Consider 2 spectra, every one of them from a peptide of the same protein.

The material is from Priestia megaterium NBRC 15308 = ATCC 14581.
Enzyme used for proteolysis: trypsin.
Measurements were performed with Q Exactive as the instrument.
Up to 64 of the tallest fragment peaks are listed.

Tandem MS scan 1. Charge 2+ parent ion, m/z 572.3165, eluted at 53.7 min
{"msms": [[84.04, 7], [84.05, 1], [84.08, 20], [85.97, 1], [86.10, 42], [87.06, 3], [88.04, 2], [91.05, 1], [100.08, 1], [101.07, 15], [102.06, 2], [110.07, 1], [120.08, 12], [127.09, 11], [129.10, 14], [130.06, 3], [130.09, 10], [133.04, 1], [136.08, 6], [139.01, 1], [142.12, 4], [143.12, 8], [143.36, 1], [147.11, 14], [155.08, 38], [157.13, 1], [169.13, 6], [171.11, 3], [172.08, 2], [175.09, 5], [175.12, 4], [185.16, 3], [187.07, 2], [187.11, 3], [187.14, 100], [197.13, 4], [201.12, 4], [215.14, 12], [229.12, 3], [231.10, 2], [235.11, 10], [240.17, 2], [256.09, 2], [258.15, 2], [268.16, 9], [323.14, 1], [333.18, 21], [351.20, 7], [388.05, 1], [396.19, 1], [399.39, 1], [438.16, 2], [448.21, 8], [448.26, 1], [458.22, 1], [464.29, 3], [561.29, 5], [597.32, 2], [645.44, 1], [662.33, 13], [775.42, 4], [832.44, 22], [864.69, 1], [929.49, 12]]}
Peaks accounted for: a(2) at 187.14, immonium L/I at 86.10, int PG at 155.08, y(8) at 832.44, y(3) at 333.18, immonium K-NH3 at 84.08, y(1)-H2O at 129.10, y(1) at 147.11, y(6) at 662.33, y(9) at 929.49, b(2) at 215.14, int PG-CO at 127.09, y(1)-NH3 at 130.09, int LPG at 268.16, y(4) at 448.21, int GL-CO at 143.12, immonium E-H2O at 84.04, b(4)-H2O at 351.20, y(5) at 561.29, int ID-CO at 201.12, y(7) at 775.42, b(2)-H2O at 197.13, int ID at 229.12, b(5)-H2O at 464.29, int GL at 171.11, int GE at 187.07, int PGLTID at 597.32, y(2)-H2O at 258.15, immonium E at 102.06, immonium D at 88.04
Candidate sequences:
1) TLPGLTIDGEK (prob. 0.99)

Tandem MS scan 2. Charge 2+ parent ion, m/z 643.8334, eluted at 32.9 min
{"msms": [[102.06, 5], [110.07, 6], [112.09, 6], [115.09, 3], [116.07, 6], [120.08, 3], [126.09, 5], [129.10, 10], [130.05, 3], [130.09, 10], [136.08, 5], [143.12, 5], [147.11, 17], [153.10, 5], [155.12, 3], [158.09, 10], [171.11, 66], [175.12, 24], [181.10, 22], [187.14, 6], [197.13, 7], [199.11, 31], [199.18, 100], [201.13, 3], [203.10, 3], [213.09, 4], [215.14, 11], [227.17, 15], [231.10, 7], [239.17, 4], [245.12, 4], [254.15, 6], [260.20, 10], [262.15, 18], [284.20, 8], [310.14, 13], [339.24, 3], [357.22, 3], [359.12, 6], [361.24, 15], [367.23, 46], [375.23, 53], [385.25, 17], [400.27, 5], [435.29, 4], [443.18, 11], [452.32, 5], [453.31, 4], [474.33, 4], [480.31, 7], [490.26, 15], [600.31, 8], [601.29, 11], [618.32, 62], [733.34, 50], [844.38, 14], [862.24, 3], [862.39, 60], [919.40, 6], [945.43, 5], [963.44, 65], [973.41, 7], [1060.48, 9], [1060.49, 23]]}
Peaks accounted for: a(2) at 199.18, int PT-CO at 171.11, y(8) at 963.44, y(5) at 618.32, y(7) at 862.39, y(3) at 375.23, y(6) at 733.34, int PT at 199.11, y(1) at 175.12, y(9) at 1060.49, int PT-H2O at 181.10, y(2) at 262.15, b(2) at 227.17, y(4) at 490.26, y(7)-H2O at 844.38, y(5)-NH3 at 601.29, int PTED at 443.18, y(1)-NH3 at 158.09, y(5)-H2O at 600.31, int TE at 231.10, immonium R-NH3 at 112.09, int DQD at 359.12, y(8)-H2O at 945.43, immonium E at 102.06, int TE-H2O at 213.09, y(2)-NH3 at 245.12, int IS at 201.13, y(3)-H2O at 357.22, int TE-CO at 203.10
Candidate sequences:
1) ILPTEDQDISR (prob. 0.99)

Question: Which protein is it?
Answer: Dihydrolipoyl dehydrogenase (lpdA, A0A0B6AR67).

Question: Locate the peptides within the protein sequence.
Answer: TLPGLTIDGEK (157-167), ILPTEDQDISR (216-226).

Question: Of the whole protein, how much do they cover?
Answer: 5% (22 of 473 residues).